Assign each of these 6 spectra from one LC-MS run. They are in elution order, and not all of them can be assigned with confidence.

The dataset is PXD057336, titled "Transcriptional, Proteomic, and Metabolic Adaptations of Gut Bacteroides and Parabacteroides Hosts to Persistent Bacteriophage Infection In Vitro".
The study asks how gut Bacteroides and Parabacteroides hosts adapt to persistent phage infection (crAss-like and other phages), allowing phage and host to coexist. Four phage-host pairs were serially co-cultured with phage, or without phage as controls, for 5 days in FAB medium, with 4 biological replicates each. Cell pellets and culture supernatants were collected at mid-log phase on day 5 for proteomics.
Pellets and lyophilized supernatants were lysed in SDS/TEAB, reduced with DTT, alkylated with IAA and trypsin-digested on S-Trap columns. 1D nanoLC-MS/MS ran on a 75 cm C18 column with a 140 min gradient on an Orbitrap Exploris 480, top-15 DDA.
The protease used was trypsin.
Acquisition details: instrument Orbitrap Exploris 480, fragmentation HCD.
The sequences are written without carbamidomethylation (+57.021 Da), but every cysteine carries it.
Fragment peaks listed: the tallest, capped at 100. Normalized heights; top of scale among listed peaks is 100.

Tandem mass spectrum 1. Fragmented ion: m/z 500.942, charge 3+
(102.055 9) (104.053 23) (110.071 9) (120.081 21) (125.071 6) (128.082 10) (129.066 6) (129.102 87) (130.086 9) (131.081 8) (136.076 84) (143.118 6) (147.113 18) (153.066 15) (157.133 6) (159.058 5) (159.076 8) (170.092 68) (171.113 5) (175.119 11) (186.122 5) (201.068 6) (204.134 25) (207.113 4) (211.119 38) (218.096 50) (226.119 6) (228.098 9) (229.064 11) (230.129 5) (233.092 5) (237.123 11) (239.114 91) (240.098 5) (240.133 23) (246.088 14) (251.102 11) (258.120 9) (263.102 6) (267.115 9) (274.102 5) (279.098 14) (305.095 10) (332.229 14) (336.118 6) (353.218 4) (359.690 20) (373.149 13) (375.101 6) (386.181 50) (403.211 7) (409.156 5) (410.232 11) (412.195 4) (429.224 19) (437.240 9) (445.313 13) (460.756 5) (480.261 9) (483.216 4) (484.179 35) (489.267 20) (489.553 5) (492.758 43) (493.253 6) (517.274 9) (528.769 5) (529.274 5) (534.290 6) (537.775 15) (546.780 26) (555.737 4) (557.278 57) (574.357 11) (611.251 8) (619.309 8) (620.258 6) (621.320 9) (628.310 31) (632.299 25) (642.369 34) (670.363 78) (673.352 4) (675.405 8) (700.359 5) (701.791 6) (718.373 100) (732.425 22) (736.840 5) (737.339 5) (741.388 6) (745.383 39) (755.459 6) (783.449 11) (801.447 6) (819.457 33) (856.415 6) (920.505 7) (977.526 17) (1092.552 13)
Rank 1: RAASGNIIPSSTGAAK - fairly confident, 90%
Explained intensity: 27%
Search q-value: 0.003
Marked peaks:
129.102: y1-H2O
130.086: y1-NH3
147.113: y1
211.119: b2-NH3
359.690: y8++
534.290: y6
557.278: b6
621.320: y7
642.369: a7
670.363: b7
700.359: y8-H2O
718.373: y8
783.449: b8

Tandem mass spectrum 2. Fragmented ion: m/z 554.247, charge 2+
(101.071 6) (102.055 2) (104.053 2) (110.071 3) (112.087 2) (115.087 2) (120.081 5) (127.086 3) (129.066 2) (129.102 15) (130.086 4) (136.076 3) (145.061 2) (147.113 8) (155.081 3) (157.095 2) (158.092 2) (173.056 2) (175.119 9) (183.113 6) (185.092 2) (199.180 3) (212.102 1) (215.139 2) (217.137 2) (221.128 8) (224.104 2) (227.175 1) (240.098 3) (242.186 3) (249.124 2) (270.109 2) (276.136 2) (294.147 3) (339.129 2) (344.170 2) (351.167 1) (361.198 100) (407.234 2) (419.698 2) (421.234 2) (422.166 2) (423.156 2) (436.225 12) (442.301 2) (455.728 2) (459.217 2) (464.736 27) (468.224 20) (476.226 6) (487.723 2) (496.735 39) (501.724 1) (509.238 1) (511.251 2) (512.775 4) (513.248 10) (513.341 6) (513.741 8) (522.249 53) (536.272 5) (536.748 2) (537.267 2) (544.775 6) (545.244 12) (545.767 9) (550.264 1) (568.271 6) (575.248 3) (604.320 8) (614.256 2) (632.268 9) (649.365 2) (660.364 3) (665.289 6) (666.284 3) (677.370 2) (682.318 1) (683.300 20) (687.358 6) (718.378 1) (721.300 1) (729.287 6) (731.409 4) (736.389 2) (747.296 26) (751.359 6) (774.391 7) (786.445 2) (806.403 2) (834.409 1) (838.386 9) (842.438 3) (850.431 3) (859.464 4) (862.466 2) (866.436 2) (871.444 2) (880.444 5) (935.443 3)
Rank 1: DGPSM(ox)KDWR - confident, 99%
Explained intensity: 67%
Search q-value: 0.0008
Marked peaks:
104.053: imm. M
112.087: imm. R-NH3
127.086: internal-GP-CO
145.061: a2
155.081: internal-GP
158.092: y1-NH3
173.056: b2
175.119: y1
185.092: internal-PS
270.109: b3
276.136: internal-M(ox)K
294.147: y4-NH3++
339.129: b4-H2O
344.170: y2-NH3
361.198: y2
419.698: y6++
436.225: y7-CH4SO++
459.217: y7-H2O++
464.736: y8-CH4SO++
468.224: y7++
476.226: y3
496.735: y8++
522.249: precursor-CH4SO++
545.244: precursor-H2O++
568.271: b6-CH4SO
575.248: internal-PSM(ox)KD
604.320: y4
614.256: b6-H2O
632.268: b6
683.300: b7-CH4SO
687.358: y5-CH4SO
729.287: b7-H2O
747.296: b7
751.359: y5
774.391: y6-CH4SO
838.386: y6
871.444: y7-CH4SO
935.443: y7

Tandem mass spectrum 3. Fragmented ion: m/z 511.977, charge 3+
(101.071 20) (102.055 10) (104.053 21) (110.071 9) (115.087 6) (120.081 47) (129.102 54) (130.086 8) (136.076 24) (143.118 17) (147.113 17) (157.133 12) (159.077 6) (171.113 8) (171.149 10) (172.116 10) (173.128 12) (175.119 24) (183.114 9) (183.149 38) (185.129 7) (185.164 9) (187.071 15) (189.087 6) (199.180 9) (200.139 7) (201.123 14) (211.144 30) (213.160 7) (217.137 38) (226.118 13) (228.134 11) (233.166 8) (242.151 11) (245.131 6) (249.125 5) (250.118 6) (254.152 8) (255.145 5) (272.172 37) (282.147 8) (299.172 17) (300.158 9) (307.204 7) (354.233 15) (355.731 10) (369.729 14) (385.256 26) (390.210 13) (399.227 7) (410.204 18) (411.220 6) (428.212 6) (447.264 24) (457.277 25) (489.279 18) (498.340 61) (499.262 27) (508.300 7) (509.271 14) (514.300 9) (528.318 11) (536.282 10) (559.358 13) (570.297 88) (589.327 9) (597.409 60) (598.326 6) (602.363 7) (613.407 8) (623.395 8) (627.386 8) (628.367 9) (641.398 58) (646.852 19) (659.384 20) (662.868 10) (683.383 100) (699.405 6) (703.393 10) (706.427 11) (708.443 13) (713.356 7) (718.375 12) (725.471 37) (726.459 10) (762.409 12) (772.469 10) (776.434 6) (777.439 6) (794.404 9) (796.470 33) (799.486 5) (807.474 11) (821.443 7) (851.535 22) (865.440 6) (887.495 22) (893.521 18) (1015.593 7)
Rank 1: ALKGTGIPLIAD(-h2o)GGLR - fairly confident, 85%
Explained intensity: 28%
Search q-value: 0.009
Marked peaks:
157.133: a2
175.119: y1
185.129: b2
228.134: internal-GGL
282.147: internal-IAD(-h2o)
369.729: b8++
447.264: y9++
499.262: y5
528.318: b6
570.297: y6
613.407: a7
641.398: b7
683.383: y7
796.470: y8
851.535: b9
893.521: y9

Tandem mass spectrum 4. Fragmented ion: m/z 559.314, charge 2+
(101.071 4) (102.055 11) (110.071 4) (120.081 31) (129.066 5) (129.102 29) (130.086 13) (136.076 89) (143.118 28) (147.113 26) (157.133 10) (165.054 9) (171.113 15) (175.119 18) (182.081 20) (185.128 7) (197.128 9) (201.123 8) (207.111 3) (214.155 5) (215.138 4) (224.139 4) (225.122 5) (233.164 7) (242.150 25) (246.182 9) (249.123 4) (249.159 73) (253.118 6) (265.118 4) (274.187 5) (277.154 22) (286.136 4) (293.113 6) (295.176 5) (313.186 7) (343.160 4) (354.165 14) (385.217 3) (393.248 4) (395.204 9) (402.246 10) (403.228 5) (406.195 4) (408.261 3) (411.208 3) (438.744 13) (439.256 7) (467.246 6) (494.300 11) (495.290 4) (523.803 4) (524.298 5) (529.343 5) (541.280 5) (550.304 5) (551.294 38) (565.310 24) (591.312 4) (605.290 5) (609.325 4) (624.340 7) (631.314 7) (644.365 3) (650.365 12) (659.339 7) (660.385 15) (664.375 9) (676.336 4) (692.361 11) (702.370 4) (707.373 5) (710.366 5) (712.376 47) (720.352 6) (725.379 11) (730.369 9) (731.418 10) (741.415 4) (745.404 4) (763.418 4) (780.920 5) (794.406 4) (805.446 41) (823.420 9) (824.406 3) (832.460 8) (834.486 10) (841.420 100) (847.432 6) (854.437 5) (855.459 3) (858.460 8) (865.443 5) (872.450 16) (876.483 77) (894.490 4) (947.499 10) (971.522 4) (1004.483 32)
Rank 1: unknown

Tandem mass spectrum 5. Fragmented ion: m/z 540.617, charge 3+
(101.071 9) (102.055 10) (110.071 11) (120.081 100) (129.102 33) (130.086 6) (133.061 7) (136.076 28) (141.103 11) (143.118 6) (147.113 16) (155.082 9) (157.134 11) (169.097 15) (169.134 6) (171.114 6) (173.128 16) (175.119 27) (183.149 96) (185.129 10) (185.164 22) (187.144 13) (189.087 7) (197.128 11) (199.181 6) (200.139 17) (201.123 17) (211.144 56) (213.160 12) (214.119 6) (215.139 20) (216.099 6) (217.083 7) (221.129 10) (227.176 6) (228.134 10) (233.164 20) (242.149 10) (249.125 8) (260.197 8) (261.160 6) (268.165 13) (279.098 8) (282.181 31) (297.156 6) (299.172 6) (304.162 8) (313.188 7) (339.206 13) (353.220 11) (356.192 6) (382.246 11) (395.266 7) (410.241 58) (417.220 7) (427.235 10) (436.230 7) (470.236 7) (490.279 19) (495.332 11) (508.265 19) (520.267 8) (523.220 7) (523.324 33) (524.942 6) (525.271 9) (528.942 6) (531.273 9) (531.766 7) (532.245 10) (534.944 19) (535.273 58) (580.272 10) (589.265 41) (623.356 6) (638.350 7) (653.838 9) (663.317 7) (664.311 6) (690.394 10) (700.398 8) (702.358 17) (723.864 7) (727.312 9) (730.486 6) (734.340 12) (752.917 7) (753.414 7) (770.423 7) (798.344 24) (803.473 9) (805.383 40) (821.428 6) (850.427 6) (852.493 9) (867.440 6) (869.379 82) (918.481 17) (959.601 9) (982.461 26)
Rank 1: VNAIAPGFFIGDQNR picked at isotope +1 - fairly confident, 85%
Explained intensity: 15%
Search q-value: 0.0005
Marked peaks:
101.071: imm. Q
120.081: imm. F
175.119: y1
214.119: b2
417.220: y3
532.245: y4
589.265: y5
623.356: b7
702.358: y6
770.423: b8

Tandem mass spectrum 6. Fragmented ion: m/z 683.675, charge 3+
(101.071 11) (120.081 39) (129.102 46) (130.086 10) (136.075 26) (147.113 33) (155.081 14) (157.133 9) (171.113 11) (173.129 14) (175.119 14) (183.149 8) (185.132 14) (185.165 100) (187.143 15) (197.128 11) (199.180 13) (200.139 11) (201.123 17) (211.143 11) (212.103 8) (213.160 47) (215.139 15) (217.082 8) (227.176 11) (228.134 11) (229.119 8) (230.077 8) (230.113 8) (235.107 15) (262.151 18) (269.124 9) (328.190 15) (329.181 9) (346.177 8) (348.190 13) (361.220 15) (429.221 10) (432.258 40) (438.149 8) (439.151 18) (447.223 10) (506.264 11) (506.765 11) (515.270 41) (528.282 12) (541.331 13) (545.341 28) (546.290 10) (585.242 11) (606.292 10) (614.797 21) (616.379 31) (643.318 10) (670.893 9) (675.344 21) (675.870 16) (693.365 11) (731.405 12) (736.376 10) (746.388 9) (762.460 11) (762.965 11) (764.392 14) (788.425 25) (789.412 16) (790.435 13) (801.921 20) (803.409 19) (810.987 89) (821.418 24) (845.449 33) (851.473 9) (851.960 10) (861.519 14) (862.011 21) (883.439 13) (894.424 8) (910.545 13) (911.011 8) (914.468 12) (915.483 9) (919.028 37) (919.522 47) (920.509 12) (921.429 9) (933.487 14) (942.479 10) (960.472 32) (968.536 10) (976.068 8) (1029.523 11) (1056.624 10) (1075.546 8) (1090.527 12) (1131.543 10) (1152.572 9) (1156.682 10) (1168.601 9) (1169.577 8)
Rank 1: TPFTVFAGPGNN(deam)GGDALAVSR - fairly confident, 95%
Explained intensity: 32%
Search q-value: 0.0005
Marked peaks:
120.081: imm. F
171.113: a2
175.119: y1
212.103: internal-GPG
230.077: internal-N(deam)GG
262.151: y2
269.124: internal-PGN
346.177: b3
348.190: internal-FTV
361.220: y3
429.221: b4-H2O
432.258: y4
447.223: b4
528.282: b5-H2O
545.341: y5
546.290: b5
606.292: y13-NH3++
614.797: y13++
616.379: y6
643.318: y14++
675.344: b6-H2O
693.365: b6
731.405: y7
746.388: b7-H2O
764.392: b7
788.425: y8
803.409: b8-H2O
821.418: b8
845.449: y9
960.472: y10
1131.543: y12